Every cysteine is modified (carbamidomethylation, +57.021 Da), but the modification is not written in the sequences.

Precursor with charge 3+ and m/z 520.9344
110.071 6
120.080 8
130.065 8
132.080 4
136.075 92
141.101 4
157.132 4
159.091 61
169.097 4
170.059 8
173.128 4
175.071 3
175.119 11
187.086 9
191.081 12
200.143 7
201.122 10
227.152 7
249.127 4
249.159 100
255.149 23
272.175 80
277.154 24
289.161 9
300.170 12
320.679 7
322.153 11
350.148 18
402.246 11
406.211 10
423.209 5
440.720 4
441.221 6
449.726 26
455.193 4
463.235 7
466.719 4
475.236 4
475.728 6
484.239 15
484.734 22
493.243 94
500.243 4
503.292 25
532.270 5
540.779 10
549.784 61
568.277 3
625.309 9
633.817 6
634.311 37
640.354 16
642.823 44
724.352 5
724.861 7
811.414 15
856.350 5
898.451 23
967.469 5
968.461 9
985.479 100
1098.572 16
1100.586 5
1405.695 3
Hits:
1. LYWISSGNHTINR, confident
Modified residues: none | Monoisotopic mass: 1559.7845 Da | Precursor mass error: -2.0 ppm | Explained intensity: 86%
Peak annotations:
y1 175.119
y2 289.161
y3 402.246
y4 503.292
y5 640.354
y5^2 320.679
y7 811.414
y7^2 406.211
y8 898.451
y8^2 449.726
y9 985.479
y9^2 493.243
y10 1098.572
y10^2 549.784
y11^2 642.823
y12^2 724.352
b2 277.154
b3 463.235
y8-H2O^2 440.720
y9-H2O 967.469
y9-NH3 968.461
y9-H2O^2 484.239
y9-NH3^2 484.734
y10-H2O^2 540.779
y11-H2O^2 633.817
y11-NH3^2 634.311
a2 249.159
int. IS-CO 173.128
int. SS 175.071
int. IS 201.122
int. WI-CO 272.175
int. WI 300.170
int. YW-CO 322.153
int. YW 350.148
imm. H 110.071
imm. Y 136.075
imm. W 159.091

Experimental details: The sample: run type: standard. MS2 fragmentation method: HCD. Source: synthetic peptides.